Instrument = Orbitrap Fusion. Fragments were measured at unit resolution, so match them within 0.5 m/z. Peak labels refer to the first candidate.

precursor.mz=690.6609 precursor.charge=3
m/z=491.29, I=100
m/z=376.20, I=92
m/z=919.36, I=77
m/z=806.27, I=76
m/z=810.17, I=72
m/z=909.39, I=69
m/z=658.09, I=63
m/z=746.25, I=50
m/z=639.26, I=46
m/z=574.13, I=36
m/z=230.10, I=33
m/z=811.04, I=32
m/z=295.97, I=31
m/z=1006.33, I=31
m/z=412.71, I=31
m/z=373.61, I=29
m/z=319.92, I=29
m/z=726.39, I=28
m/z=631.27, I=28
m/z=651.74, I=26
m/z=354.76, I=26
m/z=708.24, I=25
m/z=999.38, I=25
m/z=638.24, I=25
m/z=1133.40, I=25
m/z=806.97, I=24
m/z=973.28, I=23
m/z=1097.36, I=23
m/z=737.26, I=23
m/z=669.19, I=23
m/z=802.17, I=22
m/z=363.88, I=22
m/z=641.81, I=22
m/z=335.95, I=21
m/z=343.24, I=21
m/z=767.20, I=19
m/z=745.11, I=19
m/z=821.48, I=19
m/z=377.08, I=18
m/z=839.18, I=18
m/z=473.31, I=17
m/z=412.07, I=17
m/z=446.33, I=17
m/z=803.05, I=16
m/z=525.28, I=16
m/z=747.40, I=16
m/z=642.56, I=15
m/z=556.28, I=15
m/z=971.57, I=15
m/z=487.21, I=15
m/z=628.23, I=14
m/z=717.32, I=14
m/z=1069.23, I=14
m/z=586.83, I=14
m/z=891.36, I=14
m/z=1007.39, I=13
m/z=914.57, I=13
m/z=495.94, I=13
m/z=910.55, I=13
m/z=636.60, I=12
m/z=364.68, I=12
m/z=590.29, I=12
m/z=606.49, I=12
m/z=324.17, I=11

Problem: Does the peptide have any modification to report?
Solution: Yes, modified as follows: a TMT 6/10/11-plex tag on the N-terminus, phosphorylation on S2, carbamidomethylation on C7, oxidation on M11 and a TMT 6/10/11-plex tag on K13.

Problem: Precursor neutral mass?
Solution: It comes to 2068.961 Da, via (m/z − 1.00728) × 3.

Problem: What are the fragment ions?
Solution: 343.24 = b1, 376.20 = y1, 377.08 = y1 iso1, 487.21 = y6^2, 491.29 = y2, 525.28 = b3-H3PO4, 631.27 = b8^2, 638.24 = y3, 639.26 = b4-H3PO4, 658.09 = prec-H3PO4^3, 726.39 = b5-H3PO4, 737.26 = b4, 810.17 = y5, 811.04 = y5 iso1, 973.28 = y6, 1097.36 = b7, 1133.40 = y7

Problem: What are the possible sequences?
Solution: {"[TMT6plex]-IS[Phospho]LNSLC[Carbamidomethyl]YGDM[Oxidation]DK[TMT6plex]": 0.99}